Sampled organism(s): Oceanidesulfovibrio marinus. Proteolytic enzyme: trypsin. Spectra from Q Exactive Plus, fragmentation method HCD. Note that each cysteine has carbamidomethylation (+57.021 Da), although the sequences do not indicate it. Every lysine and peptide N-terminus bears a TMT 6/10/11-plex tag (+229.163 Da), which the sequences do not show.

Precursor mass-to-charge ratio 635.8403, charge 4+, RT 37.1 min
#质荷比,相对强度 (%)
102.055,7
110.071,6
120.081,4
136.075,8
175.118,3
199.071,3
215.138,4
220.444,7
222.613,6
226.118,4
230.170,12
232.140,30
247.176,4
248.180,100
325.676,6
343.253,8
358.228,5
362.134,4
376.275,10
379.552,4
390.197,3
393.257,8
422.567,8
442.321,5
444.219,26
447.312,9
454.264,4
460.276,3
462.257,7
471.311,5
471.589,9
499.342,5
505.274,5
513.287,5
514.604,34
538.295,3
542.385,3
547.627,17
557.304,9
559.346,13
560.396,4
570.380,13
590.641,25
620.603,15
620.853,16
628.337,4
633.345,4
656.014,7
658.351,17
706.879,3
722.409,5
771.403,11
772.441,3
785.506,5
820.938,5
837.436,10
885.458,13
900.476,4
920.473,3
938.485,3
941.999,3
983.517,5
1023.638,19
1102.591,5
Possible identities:
1. GPEHEKEFEVELTLPDGR: 0.99
PTMs: only the fixed ones
Formula: C107[13C]8H180N26[15N]2O36
Monoisotopic mass: 2539.3324 Da
Mass error: -0.1 ppm
Intensity explained: 47%
Bond coverage: 14 of 17
Species: Oceanidesulfovibrio marinus
Explained peaks:
514.60: b9^3
232.14: y2
444.22: y4
590.64: b11^3
658.35: y6
547.63: b10^3
885.46: b11^2
230.17: whole tag
771.40: b9^2
471.59: b8^3
557.30: y5
422.57: b7^3
102.06: immonium E
110.07: immonium H
222.61: y4^2
325.68: b4^2
983.52: b13-H2O^2
513.29: b3
820.94: b10^2
633.35: b7^2
628.34: b12^3
215.14: internal-LT
379.55: b6^3
120.08: immonium F
900.48: y8
942.00: b12^2
390.20: b5^2
175.12: y1
706.88: b8^2